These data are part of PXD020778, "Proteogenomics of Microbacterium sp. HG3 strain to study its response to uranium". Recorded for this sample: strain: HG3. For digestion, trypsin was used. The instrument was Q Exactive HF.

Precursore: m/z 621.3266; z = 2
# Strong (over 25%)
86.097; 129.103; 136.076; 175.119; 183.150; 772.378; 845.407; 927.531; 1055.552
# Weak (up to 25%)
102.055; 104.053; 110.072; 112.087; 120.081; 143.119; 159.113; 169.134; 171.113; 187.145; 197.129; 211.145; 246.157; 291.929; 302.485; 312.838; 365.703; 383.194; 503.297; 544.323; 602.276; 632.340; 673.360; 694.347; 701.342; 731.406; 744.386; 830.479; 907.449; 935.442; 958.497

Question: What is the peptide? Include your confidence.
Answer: SVPLGDELANAR (prob. 99%)

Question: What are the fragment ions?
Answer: 86.097 = immonium L/I | 102.055 = immonium E | 112.087 = immonium R-NH3 | 159.113 = a2 | 175.119 = y1 | 246.157 = y2 | 383.194 = int. PLGD | 544.323 = y5 | 673.360 = y6 | 845.407 = y8 | 958.497 = y9 | 1055.552 = y10
Probable second peptide in the scan: RAGGEMVAYPVVETVQR, 3+, precursor 621.33. Ions: 503.297 = y4 | 602.276 = b6 | 632.340 = y5 | 701.342 = b7 | 731.406 = y6 | 772.378 = b8 | 830.479 = y7 | 927.531 = y8 | 935.442 = b9